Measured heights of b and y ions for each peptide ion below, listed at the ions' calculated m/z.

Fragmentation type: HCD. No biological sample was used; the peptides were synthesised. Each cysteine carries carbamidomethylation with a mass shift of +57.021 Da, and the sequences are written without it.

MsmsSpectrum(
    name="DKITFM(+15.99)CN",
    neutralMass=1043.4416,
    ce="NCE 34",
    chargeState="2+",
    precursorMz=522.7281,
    data=[(133.061,52,"y1"),(244.129,41,"b2"),(293.091,100,"y2"),(303.168,1,"b5 2+"),(357.213,33,"b3"),(376.686,8,"b6 2+"),(440.127,43,"y3"),(458.261,23,"b4"),(587.195,11,"y4"),(605.329,20,"b5"),(688.243,3,"y5"),(752.365,6,"b6"),(801.327,2,"y6"),(912.395,2,"b7")]
)

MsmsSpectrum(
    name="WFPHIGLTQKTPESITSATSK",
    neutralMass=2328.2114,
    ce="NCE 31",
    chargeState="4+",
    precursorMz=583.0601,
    data=[(147.113,26,"y1"),(234.145,9,"y2"),(297.658,8,"y6 2+"),(334.155,14,"b2"),(335.193,13,"y3"),(341.179,4,"b5 2+"),(369.690,4,"b6 2+"),(406.230,18,"y4"),(493.262,38,"y5"),(510.764,44,"y10 2+"),(531.289,9,"y15 3+"),(550.297,7,"y16 3+"),(561.288,17,"y11 2+"),(568.267,7,"b4"),(594.309,100,"y6"),(625.335,10,"y12 2+"),(633.678,18,"y18 3+"),(666.029,35,"y19 3+"),(681.351,9,"b5"),(689.365,9,"y13 2+"),(707.393,13,"y7"),(728.376,7,"b20 3+"),(738.372,6,"b6"),(739.888,7,"y14 2+"),(768.404,9,"b13 2+"),(794.425,34,"y8"),(811.920,11,"b14 2+"),(824.941,24,"y16 2+"),(881.483,19,"y17 2+"),(923.468,8,"y9"),(1020.521,34,"y10"),(1121.568,7,"y11")]
)

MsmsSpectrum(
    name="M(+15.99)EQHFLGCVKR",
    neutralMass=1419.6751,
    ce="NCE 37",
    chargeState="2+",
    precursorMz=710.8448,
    data=[(175.119,51,"y1"),(277.085,13,"b2"),(303.214,8,"y2"),(402.282,6,"y3"),(405.144,25,"b3"),(440.247,2,"y7 2+"),(508.777,29,"y8 2+"),(542.203,10,"b4"),(562.313,8,"y4"),(572.806,7,"y9 2+"),(619.334,67,"y5"),(637.327,6,"y10 2+"),(689.271,7,"b5"),(732.419,79,"y6"),(802.355,4,"b6"),(879.487,100,"y7"),(1016.546,55,"y8")]
)

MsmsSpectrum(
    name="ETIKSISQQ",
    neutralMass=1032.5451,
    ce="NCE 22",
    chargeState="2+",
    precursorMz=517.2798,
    data=[(147.076,100,"y1"),(231.098,11,"b2"),(275.135,15,"y2"),(280.158,1,"b5 2+"),(344.182,2,"b3"),(362.167,37,"y3"),(402.235,2,"y7 2+"),(444.245,4,"b8 2+"),(452.759,5,"y8 2+"),(472.277,3,"b4"),(475.251,2,"y4"),(559.309,2,"b5"),(562.283,15,"y5"),(672.393,16,"b6"),(690.378,21,"y6"),(759.425,12,"b7"),(803.462,17,"y7")]
)

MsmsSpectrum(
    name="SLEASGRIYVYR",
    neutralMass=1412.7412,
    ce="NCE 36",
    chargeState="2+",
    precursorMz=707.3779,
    data=[(175.119,100,"y1"),(201.123,26,"b2"),(330.166,4,"b3"),(542.799,24,"y9 2+"),(600.314,5,"y4"),(701.358,4,"b7"),(713.398,11,"y5"),(977.505,11,"b9"),(1239.637,6,"b11")]
)

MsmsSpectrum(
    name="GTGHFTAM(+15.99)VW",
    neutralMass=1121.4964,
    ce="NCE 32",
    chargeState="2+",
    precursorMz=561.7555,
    data=[(159.076,2,"b2"),(205.097,100,"y1"),(304.166,32,"y2"),(353.157,9,"b4"),(410.176,11,"b8 2+"),(500.225,17,"b5"),(601.273,13,"b6"),(672.310,55,"b7"),(819.345,80,"b8"),(907.413,2,"y7"),(918.414,33,"b9")]
)

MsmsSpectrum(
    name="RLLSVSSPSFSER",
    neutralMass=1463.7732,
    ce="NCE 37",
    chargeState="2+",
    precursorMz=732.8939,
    data=[(175.119,100,"y1"),(270.192,4,"b2"),(304.162,9,"y2"),(383.277,4,"b3"),(391.194,8,"y3"),(470.309,4,"b4"),(538.262,3,"y4"),(569.377,8,"b5"),(656.409,12,"b6"),(722.347,21,"y6"),(743.441,32,"b7"),(809.379,12,"y7"),(896.411,42,"y8"),(927.526,31,"b9"),(995.479,20,"y9"),(1074.594,15,"b10"),(1082.511,36,"y10"),(1161.626,8,"b11"),(1195.595,40,"y11"),(1290.669,31,"b12"),(1308.679,38,"y12")]
)

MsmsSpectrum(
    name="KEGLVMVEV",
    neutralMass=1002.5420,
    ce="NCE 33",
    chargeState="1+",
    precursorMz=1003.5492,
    data=[(247.129,5,"y2"),(258.145,45,"b2"),(315.166,15,"b3"),(428.250,44,"b4"),(477.238,5,"y4"),(527.319,100,"b5"),(658.359,97,"b6"),(757.428,69,"b7"),(886.470,26,"b8")]
)